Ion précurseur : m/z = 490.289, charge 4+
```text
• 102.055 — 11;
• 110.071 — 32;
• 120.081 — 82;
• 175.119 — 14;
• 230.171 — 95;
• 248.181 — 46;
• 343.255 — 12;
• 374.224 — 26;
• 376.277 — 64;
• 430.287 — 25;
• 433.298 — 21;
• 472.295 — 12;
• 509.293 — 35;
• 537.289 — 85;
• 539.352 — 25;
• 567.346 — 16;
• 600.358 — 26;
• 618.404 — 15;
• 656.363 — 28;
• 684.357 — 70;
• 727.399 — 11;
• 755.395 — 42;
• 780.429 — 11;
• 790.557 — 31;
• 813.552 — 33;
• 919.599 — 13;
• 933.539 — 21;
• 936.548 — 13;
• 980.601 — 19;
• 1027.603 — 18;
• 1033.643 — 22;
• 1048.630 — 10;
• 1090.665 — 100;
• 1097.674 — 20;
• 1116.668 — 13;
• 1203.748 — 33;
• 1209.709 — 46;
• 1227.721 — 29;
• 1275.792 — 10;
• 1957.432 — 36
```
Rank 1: [TMT6plex]-SGYFALGNEK[TMT6plex]GK[TMT6plex]
Match confidence: 0.99
Modifications: a TMT 6/10/11-plex tag on the N-terminus, a TMT 6/10/11-plex tag on K10 and a TMT 6/10/11-plex tag on K12
Elemental formula: C81[13C]12H147N18[15N]3O24
Calculated monoisotopic mass: 1957.1241 Da
Intensity explained: 61%
Bond coverage: 10 of 11
From protein: U3 small nucleolar RNA-associated protein 18 homolog (UTP18, Q9Y5J1)
Residues: 533-544
Organism: Homo sapiens
Order not fixed by the main ion series: S1-G2
Peak assignments: 102.055 = E immonium | 120.081 = F immonium | 230.171 = whole tag | 374.224 = b2 | 376.277 = y1 | 433.298 = y2 | 509.293 = a3 | 537.289 = b3 | 656.363 = a4 | 684.357 = b4 | 727.399 = a5 | 755.395 = b5 | 790.557 = y3 | 919.599 = y4 | 1033.643 = y5 | 1090.665 = y6 | 1203.748 = y7

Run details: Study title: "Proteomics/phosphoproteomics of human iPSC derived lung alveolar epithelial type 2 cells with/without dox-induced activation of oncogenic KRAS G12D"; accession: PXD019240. The analysed material came from Homo sapiens. The sample: strain: iPSC line with NKX2-1 GFP and SFTPC tdTomato reporters; material: iPSC-derived alveolar epithelial type 2 cells; genotype: doxycycline-inducible KRAS G12D in AAVS1; extract: whole proteome; tmt mix: doxycycline vs vehicle. enzyme=trypsin. The mass spectrometer used for acquisition was Q Exactive HF-X. Note that fragments of known charge are reported as if singly charged.